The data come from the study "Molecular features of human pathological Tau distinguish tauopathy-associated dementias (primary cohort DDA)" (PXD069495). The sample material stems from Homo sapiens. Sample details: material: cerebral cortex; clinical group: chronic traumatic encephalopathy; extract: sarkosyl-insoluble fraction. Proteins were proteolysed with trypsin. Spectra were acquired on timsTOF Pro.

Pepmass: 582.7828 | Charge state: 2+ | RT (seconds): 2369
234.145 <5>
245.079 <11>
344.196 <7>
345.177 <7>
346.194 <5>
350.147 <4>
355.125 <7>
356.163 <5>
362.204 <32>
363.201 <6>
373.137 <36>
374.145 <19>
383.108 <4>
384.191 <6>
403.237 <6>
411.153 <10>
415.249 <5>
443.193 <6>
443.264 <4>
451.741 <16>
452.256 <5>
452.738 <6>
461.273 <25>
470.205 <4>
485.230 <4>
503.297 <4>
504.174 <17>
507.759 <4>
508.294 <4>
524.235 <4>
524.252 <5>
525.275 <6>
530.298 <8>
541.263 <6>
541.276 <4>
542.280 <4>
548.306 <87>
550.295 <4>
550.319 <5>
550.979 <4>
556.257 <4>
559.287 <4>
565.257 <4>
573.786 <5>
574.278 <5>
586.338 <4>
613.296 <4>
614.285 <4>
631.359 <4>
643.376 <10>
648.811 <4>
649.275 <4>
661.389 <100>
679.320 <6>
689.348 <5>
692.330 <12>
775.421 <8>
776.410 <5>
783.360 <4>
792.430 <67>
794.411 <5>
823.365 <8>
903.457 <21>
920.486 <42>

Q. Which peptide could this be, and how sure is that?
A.
- DEQMLSVQSK, 99%

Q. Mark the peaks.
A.
234.145 y2
362.204 y3
461.273 y4
548.306 y5
661.389 y6
792.430 y7
920.486 y8
525.275 y9^2+
245.079 b2
373.137 b3
504.174 b4
344.196 y3-18
345.177 y3-17
443.264 y4-18
530.298 y5-18
643.376 y6-18
903.457 y8-17
451.741 y8-18^2+
355.125 b3-18

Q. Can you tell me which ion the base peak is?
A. That's y6 at m/z 661.389, in other words the last 6 residues (LSVQSK), charge 1+.

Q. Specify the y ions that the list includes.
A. y2, y3, y4, y5, y6, y7, y8 and y9.

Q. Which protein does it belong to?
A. Tubulin beta-4A chain (TUBB4A, P04350), residues 327 to 336.